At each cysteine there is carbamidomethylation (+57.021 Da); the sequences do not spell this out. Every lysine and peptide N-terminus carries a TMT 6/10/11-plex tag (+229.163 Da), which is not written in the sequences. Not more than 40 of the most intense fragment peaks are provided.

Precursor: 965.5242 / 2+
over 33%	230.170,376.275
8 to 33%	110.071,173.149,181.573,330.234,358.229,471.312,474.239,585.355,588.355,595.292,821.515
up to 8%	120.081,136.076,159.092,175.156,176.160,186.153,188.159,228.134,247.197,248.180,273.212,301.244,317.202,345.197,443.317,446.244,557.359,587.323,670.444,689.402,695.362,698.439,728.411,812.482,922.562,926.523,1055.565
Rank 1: QLNLNNEWTPDK
Assignment confidence: 0.99
Also possible: none close
Elemental formula: C80[13C]8H138N20[15N]2O26 | Calculated monoisotopic mass: 1929.0362 Da | Bond coverage: 10 of 11 | Source protein: Volume-regulated anion channel subunit LRRC8C (Lrrc8c, Q8R502) | Protein positions: 402-413 | Organism: Mus musculus | Residues the ladder does not order: P10-D11
Fragment ions: 376.28: y1, 588.36: y3, 689.40: y4, 358.23: b1, 471.31: b2, 585.36: b3, 698.44: b4, 812.48: b5, 926.52: b6, 1055.57: b7, 330.23: a1, 443.32: a2, 557.36: a3, 670.44: a4, 228.13: int(LN), 159.09: imm. W, 230.17: tag ion

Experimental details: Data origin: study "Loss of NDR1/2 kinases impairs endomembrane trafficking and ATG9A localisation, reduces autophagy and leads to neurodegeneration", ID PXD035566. organism=Mus musculus. Sample details: strain: C57BL/6J background; material: hippocampus; time: postnatal day 20; extract: total proteome (phospho-enrichment flow-through), high-pH reversed-phase fraction; tmt mix: 5 control and 5 Ndr1/2 double knockout hippocampi; fraction: high-pH fraction 4. Digestion was done with trypsin. Peptides were fragmented with HCD and the spectra were recorded on Orbitrap Eclipse.